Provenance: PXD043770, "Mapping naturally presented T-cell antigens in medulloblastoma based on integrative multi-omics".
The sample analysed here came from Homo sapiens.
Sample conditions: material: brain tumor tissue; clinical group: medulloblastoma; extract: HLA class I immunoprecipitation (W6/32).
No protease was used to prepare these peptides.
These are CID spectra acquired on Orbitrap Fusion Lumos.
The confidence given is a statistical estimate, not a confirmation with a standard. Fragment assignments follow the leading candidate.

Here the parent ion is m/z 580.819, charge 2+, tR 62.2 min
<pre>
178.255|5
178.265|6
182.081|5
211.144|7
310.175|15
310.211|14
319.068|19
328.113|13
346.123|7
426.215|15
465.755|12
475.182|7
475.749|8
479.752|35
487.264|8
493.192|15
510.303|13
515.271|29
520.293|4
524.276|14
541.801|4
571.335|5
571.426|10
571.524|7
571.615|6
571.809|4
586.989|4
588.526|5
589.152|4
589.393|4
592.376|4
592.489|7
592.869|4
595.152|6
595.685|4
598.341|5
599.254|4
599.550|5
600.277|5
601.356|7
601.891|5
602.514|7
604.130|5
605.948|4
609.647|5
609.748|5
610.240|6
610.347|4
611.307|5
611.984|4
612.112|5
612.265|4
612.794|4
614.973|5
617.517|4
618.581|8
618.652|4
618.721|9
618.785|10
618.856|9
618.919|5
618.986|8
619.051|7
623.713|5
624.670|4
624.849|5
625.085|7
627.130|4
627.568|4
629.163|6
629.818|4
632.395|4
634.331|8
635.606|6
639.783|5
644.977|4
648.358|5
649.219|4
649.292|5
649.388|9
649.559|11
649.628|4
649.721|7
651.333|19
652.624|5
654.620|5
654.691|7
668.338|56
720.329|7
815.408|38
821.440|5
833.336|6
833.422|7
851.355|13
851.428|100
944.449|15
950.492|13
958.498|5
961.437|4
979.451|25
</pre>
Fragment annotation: 510.303 (y_5) | 851.428 (y_8 +PED) | 426.215 (y_8^2) | 950.492 (y_9 +V) | 475.749 (y_9^2) | 524.276 (y_10^2 +P) | 211.144 (b_2 +IP) | 310.211 (b_3 +V) | 651.333 (b_6 +PED) | 821.440 (b_8 +IG) | 958.498 (b_9 +H) | 479.752 (b_9^2) | 515.271 (b_10^2 +A) | 833.422 (y_8-H2O) | 571.809 (parent-H2O^2) | 649.292 (int(PEDIGH))
Peptide call: IPVPEDIGHAL
Confidence in the match: 99%
Lower-ranked matches: -
PTMs: none
Molecular formula: C53H85N13O16
Calculated mass: 1159.6237 Da
Intensity explained: 32%
Bonds covered: 7 of 10
Neutral mass: 1159.623 Da
Residues the ladder does not order: P4-D6, I7-G8
Probably co-isolated: DTEFPNFKY [z=2] - 182.081 (y_1) | 310.175 (y_2) | 346.123 (b_3) | 493.192 (b_4) | 668.338 (y_5) | 815.408 (y_6) | 851.355 (b_7) | 944.449 (y_7) | 979.451 (b_8)